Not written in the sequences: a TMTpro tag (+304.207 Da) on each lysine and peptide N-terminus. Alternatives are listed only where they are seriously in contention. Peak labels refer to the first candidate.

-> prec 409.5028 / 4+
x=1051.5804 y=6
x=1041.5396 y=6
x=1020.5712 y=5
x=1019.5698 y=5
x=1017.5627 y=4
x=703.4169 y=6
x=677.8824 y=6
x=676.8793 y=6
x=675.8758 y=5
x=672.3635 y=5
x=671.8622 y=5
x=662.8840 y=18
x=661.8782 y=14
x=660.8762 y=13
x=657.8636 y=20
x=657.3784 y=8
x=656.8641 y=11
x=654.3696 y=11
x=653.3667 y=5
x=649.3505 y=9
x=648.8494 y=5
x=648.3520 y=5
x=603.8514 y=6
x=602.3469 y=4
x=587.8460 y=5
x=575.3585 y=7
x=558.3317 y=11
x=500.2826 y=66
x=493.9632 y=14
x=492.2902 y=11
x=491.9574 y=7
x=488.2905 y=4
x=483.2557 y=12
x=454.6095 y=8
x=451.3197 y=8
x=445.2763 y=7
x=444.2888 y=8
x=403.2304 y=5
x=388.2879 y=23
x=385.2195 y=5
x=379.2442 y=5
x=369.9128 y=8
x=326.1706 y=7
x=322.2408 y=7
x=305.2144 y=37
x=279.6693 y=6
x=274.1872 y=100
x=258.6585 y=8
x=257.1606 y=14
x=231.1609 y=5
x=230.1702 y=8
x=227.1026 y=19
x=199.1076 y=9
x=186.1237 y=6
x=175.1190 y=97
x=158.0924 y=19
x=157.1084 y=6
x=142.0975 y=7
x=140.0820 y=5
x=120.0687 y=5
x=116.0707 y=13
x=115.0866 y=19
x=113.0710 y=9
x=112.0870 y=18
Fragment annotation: 175.1190 y1 +R, 274.1872 y2 +V, 403.2304 y3 +E, 500.2826 y4 +P, 587.8460 y7++ +NQK, 231.1609 b1++ +R, 575.3585 b2 +N, 703.4169 b3 +Q, 379.2442 b4+++ +K, 454.6095 b6+++ +PE, 157.1084 y1-H2O, 158.0924 y1-NH3, 257.1606 y2-NH3, 385.2195 y3-H2O, 483.2557 y4-NH3, 558.3317 b2-NH3, 279.6693 b2-NH3++, 199.1076 internal PE-CO, 227.1026 internal PE, 326.1706 internal PEV, 112.0870 imm(R-NH3), 305.2144 intact tag
Top candidate: RNQKPEVR - 99%
Modified residues: only the fixed ones | Elemental formula: C58[13C]14H125N19[15N]4O19 | Calculated mass: 1633.9873 Da | Precursor mass error: -3.2 ppm | Share of listed intensity explained: 57% | Cleavages seen: 7 of 7 | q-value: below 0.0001 | Protein match: Large ribosomal subunit protein eL24 (RPL24, P83731) | Location: 94-101 | Taxon: Homo sapiens | Measured neutral mass: 1633.982 Da | Residues the ladder does not order: none

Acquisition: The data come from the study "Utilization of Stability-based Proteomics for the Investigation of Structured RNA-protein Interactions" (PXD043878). The specimen is from Homo sapiens. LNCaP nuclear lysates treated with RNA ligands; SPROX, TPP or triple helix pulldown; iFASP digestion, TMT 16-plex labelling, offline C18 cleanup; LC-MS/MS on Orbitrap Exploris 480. Recorded for this sample: strain: LNCaP; material: nuclear lysate. Proteolysis: trypsin. Setup: Orbitrap Exploris 480, HCD.